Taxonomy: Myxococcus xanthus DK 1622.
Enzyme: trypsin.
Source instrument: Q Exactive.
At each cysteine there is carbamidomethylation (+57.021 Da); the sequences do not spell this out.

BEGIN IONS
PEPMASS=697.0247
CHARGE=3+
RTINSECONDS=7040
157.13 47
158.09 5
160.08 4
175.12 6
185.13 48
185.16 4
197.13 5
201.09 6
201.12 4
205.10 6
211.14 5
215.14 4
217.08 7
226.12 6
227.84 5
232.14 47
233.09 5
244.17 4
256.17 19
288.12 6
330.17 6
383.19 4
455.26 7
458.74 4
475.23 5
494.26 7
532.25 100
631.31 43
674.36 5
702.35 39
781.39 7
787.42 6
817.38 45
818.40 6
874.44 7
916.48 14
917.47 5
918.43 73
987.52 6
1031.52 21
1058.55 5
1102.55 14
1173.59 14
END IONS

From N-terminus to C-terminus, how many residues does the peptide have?
21 residues long.

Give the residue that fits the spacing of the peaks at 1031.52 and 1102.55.
A gap of 71.03 fits alanine (A), residue mass 71.04.

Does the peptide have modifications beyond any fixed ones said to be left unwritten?
None.

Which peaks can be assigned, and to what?
  175.12 y1 +R
  232.14 y2 +G
  475.23 y4 +QD
  532.25 y5 +G
  631.31 y6 +V
  702.35 y7 +A
  817.38 y8 +D
  918.43 y9 +T
  1031.52 y10 +I
  1102.55 y11 +A
  1173.59 y12 +A
  185.13 b2 +AL
  256.17 b3 +A
  916.48 b9
  987.52 b10 +A
  1058.55 b11 +A
  158.09 y1-NH3
  157.13 a2
  197.13 int(IT-H2O)
  201.09 int(AE)
  201.12 int(SL)
  205.10 int(TM-CO)
  215.14 int(IT)
  217.08 int(TD)
  233.09 int(TM)
  288.12 int(TDA)

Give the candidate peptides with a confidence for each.
ALAETMSLVAAITDAVGQDGR
P(correct): 99%

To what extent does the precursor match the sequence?
Taking 697.0246 as the calculated m/z, the error equals +0.1 ppm.